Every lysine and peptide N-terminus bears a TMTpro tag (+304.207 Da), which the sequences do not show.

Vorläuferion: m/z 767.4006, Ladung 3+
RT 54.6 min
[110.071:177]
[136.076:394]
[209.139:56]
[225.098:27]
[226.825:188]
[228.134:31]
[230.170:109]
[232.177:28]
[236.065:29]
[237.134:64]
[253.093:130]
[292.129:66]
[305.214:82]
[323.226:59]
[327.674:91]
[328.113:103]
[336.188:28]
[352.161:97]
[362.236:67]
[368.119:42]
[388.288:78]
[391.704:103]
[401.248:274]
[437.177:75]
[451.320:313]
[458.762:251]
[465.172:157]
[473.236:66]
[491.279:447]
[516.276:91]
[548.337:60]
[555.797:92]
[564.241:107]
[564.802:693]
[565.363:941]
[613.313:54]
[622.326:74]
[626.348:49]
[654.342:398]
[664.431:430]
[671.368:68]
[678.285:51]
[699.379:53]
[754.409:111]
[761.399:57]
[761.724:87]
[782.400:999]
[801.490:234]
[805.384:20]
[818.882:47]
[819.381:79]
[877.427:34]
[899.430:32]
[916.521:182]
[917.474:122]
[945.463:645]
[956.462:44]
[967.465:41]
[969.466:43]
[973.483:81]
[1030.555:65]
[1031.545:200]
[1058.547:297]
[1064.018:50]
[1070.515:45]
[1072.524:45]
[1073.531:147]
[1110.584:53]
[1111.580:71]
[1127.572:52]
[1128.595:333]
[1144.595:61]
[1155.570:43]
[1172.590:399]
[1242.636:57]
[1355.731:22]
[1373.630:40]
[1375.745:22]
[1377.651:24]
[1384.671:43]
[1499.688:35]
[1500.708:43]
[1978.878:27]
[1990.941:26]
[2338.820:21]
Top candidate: GEYQYLNPN(deam)DHVNK
Confidence: high, 99%
Modified residues: deamidation on N9 | Explained intensity: 84% | Backbone bonds with an ion: 13 of 13 | Neutral mass: 2299.180 Da
Peak labels: 110.071 Imm-H, 136.076 Imm-Y, 209.139 int(HV-CO), 225.098 int(DH-CO), 228.134 int(LN), 237.134 int(HV), 253.093 int(DH), 292.129 int(YQ), 305.214 whole tag, 328.113 int(PN(deam)D), 352.161 int(DHV), 362.236 b1, 368.119 int(N(deam)DH), 401.248 y4++, 451.320 y1, 458.762 y5++, 465.172 int(PN(deam)DH), 491.279 b2, 516.276 y6++, 548.337 y2-NH3, 555.797 y7-H2O++, 564.241 int(PN(deam)DHV), 564.802 y7++, 565.363 y2, 613.313 y8-NH3++, 626.348 a3, 654.342 b3, 664.431 y3, 678.285 int(PN(deam)DHVN), 754.409 a4, 761.399 precursor-H2O+++, 761.724 precursor-NH3+++, 782.400 b4, 801.490 y4, 818.882 b11++, 819.381 b11++ M+1, 916.521 y5, 917.474 a5, 945.463 b5, 1030.555 a6, 1031.545 y6, 1058.547 b6, 1110.584 y7-H2O, 1111.580 y7-NH3, 1128.595 y7, 1144.595 a7, 1155.570 b7-NH3, 1172.590 b7, 1242.636 y8, 1355.731 y9, 1384.671 b9, 1499.688 b10

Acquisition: Digestion enzyme: trypsin. The mass spectrometer was Orbitrap Fusion Lumos.